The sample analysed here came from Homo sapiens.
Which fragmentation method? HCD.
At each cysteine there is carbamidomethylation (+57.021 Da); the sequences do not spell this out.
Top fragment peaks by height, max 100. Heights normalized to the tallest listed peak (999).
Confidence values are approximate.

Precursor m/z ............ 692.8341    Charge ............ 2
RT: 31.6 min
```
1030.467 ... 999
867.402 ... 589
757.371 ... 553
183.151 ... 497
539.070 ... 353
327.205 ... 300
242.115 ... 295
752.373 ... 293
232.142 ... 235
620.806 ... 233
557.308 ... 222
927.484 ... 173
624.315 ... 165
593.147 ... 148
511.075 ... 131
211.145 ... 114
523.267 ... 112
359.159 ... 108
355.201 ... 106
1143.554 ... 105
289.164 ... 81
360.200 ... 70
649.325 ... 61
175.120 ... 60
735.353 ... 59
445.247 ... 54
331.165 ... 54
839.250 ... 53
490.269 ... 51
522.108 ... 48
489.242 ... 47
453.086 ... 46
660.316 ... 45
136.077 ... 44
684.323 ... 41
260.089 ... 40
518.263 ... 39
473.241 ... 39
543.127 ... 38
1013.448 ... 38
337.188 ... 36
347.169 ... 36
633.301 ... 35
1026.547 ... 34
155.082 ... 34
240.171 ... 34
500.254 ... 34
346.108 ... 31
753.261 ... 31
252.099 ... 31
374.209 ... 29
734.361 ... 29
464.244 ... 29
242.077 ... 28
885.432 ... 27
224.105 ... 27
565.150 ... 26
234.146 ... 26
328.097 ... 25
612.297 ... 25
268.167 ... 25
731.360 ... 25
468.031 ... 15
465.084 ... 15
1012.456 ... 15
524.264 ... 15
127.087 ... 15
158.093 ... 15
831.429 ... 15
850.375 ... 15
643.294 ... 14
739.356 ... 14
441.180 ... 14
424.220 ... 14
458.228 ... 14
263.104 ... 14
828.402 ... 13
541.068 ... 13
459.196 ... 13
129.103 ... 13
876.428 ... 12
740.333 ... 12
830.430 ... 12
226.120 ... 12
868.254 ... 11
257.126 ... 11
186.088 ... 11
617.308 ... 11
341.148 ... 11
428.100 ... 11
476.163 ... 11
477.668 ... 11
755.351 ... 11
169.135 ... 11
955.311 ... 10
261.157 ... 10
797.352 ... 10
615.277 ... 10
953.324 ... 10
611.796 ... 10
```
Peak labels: 175.12 [y1]; 232.14 [y2]; 289.16 [y3]; 360.20 [y4]; 523.27 [y5]; 624.32 [y6]; 752.37 [y7]; 867.40 [y8]; 1030.47 [y9]; 1143.55 [y10]; 620.81 [y11^2+]; 242.12 [b3]; 355.20 [b4]; 518.26 [b5]; 158.09 [y1-NH3]; 734.36 [y7-H2O]; 735.35 [y7-NH3]; 850.38 [y8-NH3]; 1012.46 [y9-H2O]; 1013.45 [y9-NH3]; 611.80 [y11-H2O^2+]; 612.30 [y11-NH3^2+]; 224.11 [b3-H2O]; 337.19 [b4-H2O]; 500.25 [b5-H2O]; 615.28 [b6-H2O]; 327.21 [a4]; 490.27 [a5]; 684.32 [p-NH3^2+]; 127.09 [internal-GP-CO]; 155.08 [internal-GP]; 183.15 [internal-PI-CO]; 186.09 [internal-AGG]; 211.15 [internal-PI]; 268.17 [internal-GPI]; 374.21 [internal-PIY]; 489.24 [internal-PIYD]; 136.08 [immonium Y]
Possible peptides:
1. SGPIYDQTYAGGR (99%)
Mods: none | Precursor error: +8.5 ppm | Cleavages seen: 11 of 12 | Organism: Homo sapiens | Order not fixed by the main ion series: S1-G2